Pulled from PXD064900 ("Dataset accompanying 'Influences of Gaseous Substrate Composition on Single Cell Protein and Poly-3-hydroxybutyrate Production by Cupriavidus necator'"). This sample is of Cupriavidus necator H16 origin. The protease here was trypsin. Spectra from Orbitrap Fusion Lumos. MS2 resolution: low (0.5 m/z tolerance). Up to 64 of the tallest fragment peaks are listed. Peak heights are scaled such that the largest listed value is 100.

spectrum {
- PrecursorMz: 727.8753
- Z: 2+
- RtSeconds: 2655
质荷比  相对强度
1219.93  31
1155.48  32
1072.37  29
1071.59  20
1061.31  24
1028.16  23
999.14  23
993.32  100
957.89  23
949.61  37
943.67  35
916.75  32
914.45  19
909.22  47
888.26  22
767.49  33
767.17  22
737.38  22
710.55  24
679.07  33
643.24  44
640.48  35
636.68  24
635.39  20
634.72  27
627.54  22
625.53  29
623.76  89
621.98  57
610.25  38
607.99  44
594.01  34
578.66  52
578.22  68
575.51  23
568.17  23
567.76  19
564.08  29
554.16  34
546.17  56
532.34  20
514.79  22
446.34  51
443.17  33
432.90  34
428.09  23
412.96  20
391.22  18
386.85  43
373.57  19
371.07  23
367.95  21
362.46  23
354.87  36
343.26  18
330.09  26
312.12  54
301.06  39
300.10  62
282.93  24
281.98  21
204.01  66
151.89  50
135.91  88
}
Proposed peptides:
1. VAEVM[+15.9949]AAAQHGGLGK, fairly confident, 90%
Chemical formula: C61H103N19O20S | Bond coverage: 5 of 14 | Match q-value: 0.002 | Species: Cupriavidus necator
What each peak is:
y2 204.01
y6 568.17
y8 767.49
y10 909.22
y12 1155.48
y12++ 578.22
b3 300.10
b5 546.17
b3-H2O 281.98
a4 371.07